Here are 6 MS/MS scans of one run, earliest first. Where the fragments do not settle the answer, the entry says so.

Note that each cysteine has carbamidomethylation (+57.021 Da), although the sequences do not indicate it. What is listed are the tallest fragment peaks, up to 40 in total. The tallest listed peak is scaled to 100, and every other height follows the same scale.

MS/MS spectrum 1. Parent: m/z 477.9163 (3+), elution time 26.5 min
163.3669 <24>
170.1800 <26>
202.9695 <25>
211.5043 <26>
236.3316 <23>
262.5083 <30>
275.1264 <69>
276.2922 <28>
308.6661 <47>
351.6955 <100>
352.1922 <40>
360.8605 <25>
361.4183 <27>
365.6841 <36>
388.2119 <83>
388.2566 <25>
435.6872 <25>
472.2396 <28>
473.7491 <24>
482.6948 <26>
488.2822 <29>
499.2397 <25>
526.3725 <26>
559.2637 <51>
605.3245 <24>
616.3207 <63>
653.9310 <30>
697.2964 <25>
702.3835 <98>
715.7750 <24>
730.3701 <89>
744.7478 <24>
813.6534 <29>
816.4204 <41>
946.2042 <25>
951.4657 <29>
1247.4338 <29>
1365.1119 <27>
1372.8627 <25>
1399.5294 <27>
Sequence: HHIVENPNDKTK (0.90)
Mass error: +0.3 ppm
Peak annotations:
275.1264 → b2
308.6661 → b5++
351.6955 → y6++
365.6841 → b6++
388.2119 → b3
472.2396 → p-NH3+++
605.3245 → y5
616.3207 → b5
702.3835 → y6
730.3701 → b6
816.4204 → y7

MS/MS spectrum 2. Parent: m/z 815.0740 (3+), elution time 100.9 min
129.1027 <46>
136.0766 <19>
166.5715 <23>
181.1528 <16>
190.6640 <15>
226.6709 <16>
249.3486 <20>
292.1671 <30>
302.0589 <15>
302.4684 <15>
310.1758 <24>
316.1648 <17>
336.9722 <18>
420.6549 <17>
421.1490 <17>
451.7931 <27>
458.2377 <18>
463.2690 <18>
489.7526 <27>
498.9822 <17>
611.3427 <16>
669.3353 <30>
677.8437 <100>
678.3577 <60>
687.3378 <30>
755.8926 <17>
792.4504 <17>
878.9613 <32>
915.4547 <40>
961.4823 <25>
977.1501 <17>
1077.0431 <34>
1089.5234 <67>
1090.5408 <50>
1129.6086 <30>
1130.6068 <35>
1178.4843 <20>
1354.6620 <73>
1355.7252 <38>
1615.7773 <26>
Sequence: YKPSDPTTAQPQTLK(succ)VYDYK (0.40)
Peak annotations:
129.1027 → y1-H2O
136.0766 → Imm-Y
292.1671 → b2
310.1758 → y2
458.2377 → b4-H2O
669.3353 → y5-H2O
677.8437 → y10++
687.3378 → y5
755.8926 → b14-H2O++
915.4547 → y6
1089.5234 → b10

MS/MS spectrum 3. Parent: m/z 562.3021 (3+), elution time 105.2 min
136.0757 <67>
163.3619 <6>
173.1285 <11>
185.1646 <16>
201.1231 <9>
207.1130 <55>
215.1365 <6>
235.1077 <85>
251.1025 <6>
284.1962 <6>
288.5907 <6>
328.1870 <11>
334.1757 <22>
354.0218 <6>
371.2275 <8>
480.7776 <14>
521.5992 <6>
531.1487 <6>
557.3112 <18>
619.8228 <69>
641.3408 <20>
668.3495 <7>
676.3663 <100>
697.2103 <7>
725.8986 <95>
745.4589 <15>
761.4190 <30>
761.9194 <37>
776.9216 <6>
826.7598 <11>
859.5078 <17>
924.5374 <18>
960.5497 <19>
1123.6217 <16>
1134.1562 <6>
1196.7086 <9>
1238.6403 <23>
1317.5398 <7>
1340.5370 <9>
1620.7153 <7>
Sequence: YAVLDYTNSEIIKR (0.99)
Mass error: +0.8 ppm
Peak annotations:
136.0757 → Imm-Y
207.1130 → a2
235.1077 → b2
284.1962 → internal AVL
328.1870 → internal VLD
334.1757 → b3
480.7776 → y8++
619.8228 → y10++
676.3663 → y11++
725.8986 → y12++
745.4589 → y6
761.4190 → y13++
761.9194 → y13++ 13C
859.5078 → y7
960.5497 → y8
1123.6217 → y9
1238.6403 → y10

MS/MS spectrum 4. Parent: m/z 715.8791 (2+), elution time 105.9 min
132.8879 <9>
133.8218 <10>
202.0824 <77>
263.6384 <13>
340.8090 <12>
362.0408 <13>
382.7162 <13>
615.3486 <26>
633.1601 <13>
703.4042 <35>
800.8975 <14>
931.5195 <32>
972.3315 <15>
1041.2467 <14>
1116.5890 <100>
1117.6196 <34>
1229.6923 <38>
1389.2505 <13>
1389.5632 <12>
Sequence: SNIGQDILLNDTK (0.85)
Mass error: +1.7 ppm
Peak annotations:
202.0824 → b2
615.3486 → y11++
703.4042 → y6
931.5195 → y8
1116.5890 → y10
1229.6923 → y11

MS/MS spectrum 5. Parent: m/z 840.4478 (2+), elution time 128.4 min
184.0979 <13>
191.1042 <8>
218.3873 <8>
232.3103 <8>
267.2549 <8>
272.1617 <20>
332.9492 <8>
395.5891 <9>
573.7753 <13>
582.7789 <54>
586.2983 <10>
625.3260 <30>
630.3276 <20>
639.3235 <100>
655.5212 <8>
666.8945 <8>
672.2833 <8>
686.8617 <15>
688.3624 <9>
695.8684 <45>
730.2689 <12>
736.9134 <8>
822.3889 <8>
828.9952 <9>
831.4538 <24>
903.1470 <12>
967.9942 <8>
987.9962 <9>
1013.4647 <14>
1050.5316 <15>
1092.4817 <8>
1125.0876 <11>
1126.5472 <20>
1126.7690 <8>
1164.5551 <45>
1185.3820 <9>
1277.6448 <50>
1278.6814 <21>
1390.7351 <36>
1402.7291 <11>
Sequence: EDHILDVK(succ)NIIVAT (0.40)
Peak annotations:
191.1042 → y2
272.1617 → y3-H2O
573.7753 → b9-H2O++
582.7789 → b9++
630.3276 → b10-H2O++
639.3235 → b10++
686.8617 → b11-H2O++
695.8684 → b11++
822.3889 → b7
831.4538 → p-H2O++
1164.5551 → b9
1277.6448 → b10
1390.7351 → b11

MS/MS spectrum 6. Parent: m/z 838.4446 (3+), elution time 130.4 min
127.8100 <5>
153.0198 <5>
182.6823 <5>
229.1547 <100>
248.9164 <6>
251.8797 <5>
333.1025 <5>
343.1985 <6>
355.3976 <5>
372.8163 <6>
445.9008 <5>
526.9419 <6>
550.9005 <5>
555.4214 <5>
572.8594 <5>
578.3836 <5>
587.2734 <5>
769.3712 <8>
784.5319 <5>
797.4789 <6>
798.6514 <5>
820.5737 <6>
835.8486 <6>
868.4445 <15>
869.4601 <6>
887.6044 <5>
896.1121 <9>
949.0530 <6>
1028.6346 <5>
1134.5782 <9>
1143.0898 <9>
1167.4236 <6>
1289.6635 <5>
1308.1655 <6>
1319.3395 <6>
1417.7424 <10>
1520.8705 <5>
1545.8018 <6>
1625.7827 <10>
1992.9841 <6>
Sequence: LTQLLK(succ)QNQYSPLATEEQVPL (0.40)
Peak annotations:
229.1547 → y2
343.1985 → b3
797.4789 → b6
868.4445 → y8-H2O
1134.5782 → b19-NH3++
1143.0898 → b19++
1417.7424 → b11

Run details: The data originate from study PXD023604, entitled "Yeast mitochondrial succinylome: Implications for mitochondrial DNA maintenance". The sample was taken from Saccharomyces cerevisiae. The study maps lysine succinylation of proteins in purified mitochondria of Saccharomyces cerevisiae. Mitoplasts from wild type and an LSC1 deletion strain (succinyl-CoA ligase subunit) were analysed in biological triplicates, with anti-succinyllysine enrichment and a protein background aliquot. Mitoplast proteins acetone-precipitated, reduced, alkylated, trypsin-digested, oxidised with H2O2, C18 SPE; 5% kept for protein background, 95% enriched with anti-succinyllysine antibody resin; LC-MS/MS on LTQ Orbitrap Elite. Sample details: material: mitochondria (mitoplasts); genotype: wild type; extract: anti-succinyllysine enrichment. The digesting enzyme was trypsin. The mass spectrometer used was LTQ Orbitrap Elite, with HCD as the fragmentation method.